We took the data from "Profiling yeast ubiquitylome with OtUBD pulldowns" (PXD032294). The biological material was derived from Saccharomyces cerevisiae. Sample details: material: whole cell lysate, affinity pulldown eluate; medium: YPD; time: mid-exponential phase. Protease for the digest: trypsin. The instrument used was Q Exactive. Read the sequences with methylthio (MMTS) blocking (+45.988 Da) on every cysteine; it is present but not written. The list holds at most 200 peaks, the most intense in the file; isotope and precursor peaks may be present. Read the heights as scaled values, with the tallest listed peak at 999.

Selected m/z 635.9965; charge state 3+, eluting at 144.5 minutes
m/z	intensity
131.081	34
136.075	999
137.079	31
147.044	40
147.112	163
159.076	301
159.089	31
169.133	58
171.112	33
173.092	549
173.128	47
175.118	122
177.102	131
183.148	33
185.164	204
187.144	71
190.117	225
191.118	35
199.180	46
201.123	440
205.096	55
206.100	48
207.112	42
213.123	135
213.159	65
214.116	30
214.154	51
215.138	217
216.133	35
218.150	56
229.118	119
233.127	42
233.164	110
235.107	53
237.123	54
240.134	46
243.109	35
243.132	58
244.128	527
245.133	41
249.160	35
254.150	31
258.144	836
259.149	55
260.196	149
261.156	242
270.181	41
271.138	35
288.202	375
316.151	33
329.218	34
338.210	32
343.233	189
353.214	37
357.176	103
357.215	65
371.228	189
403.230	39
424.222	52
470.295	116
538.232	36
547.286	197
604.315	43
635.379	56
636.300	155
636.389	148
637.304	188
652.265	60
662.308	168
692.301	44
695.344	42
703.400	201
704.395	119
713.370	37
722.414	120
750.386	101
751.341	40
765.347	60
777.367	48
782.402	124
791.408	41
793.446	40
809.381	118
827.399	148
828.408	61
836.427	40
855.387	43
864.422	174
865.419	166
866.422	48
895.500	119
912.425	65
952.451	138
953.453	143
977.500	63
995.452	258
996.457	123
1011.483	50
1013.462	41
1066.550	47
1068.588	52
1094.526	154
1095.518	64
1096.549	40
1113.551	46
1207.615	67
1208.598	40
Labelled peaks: 147.112 y1 | 260.196 y2 | 187.144 y3 2+ | 782.402 y6 | 895.500 y7 | 261.156 b2 | 713.370 b6 | 827.399 b7 | 1011.483 b9 | 695.344 b6-H2O | 809.381 b7-H2O | 233.164 a2 | 828.408 b7 13C
Peptide: FLTHVDNPSLM(ox)DFLLK
Confidence: good
Close rivals: nothing close
Modified residues: oxidation on M11
Molecular formula: C88H136N20O25S
Precursor mass error: -1.5 ppm
Share of listed intensity explained: 11%
Source protein: SIT4-associating protein SAP190 (SAP190, P36123)
Protein positions: 291-306
Taxon: Saccharomyces cerevisiae
Measured neutral mass: 1904.968 Da